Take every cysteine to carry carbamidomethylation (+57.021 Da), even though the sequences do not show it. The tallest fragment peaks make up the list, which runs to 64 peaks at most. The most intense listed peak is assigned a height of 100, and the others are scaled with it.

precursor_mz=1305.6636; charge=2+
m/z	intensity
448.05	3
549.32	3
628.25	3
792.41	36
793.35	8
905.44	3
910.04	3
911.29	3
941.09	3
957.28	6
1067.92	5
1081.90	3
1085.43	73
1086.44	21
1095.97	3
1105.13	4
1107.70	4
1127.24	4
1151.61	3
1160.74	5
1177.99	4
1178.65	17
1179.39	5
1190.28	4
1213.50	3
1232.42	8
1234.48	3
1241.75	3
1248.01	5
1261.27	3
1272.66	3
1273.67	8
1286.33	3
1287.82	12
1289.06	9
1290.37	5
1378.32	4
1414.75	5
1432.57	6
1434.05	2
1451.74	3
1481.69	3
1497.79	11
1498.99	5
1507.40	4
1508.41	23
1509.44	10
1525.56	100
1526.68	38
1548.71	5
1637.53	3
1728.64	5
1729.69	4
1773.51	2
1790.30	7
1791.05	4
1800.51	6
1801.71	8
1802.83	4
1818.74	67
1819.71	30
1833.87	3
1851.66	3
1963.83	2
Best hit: CLQSGTLFRDEAFPPVPQSLGYK, probability 0.90
Modified residues: only the fixed ones
Elemental formula: C118H180N30O35S
Monoisotopic mass: 2609.2948 Da
Intensity explained: 72%
Bond coverage: 5 of 22
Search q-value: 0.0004
Precursor neutral mass: 2609.313 Da
Fragment matches:
792.41 → y7
793.35 → y7 iso1
1085.43 → y10
1086.44 → y10 iso1
1095.97 → y20-H2O++
1105.13 → y20++
1178.65 → b10
1232.42 → y11 or b22++
1290.37 → b11-NH3
1414.75 → y13-H2O
1432.57 → y13
1508.41 → b13-NH3
1509.44 → b13-NH3 iso1
1525.56 → b13
1526.68 → b13 iso1
1801.71 → b16-NH3
1802.83 → b16-NH3 iso1
1818.74 → b16
1819.71 → b16 iso1
1833.87 → y16-NH3
1963.83 → y17

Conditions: organism=Homo sapiens. Conditions of this sample: material: cultured cells; health: colorectal cancer; mixed cell lines: SW480 (non-metastatic) and SW620 (metastatic). Protease: trypsin. The instrument was LTQ Orbitrap Velos. The fragment scans are low resolution (about ±0.5 m/z).